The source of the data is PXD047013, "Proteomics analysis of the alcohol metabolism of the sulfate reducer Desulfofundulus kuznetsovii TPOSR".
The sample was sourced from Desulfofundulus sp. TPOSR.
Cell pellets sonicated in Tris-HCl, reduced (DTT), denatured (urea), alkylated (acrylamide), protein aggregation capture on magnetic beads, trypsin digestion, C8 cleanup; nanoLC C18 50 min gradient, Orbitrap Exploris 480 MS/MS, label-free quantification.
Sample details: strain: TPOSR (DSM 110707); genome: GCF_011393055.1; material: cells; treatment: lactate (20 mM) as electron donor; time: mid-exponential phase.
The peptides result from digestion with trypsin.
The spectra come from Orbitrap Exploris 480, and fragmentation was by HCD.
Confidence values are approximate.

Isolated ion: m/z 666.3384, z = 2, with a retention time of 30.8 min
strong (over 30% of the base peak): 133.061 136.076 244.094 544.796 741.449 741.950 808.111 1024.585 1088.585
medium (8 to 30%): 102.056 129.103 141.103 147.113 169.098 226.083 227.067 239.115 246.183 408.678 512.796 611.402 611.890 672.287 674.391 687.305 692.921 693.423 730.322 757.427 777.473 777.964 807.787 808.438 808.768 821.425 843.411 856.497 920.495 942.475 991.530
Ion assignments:
| m/z | ion |
|---|---|
| 544.796 | y9++ |
| 1088.585 | y9 |
| 244.094 | b2 |
| 1024.585 | y9-CH4SO |
| 920.495 | y7 |
| 129.103 | y1-H2O |
| 991.530 | y8 |
| 821.425 | y6 |
| 227.067 | b2-NH3 |
| 147.113 | y1 |
| 512.796 | y9-CH4SO++ |
| 730.322 | internal-PAVM[+15.9949]EW |
| 246.183 | y2 |
| 674.391 | y5 |
| 226.083 | b2-H2O |
| 102.056 | imm E |
| 856.497 | y7-CH4SO |
| 757.427 | y6-CH4SO |
Best match: DQPAVM[+15.9949]EWLVK (very high, 99%)
Precursor mass error: +2.3 ppm
Explained intensity: 48%
Bonds covered: 7 of 10
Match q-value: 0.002
Measured neutral mass: 1330.662 Da
Residues whose order the peaks leave open: D1-Q2, E7-L9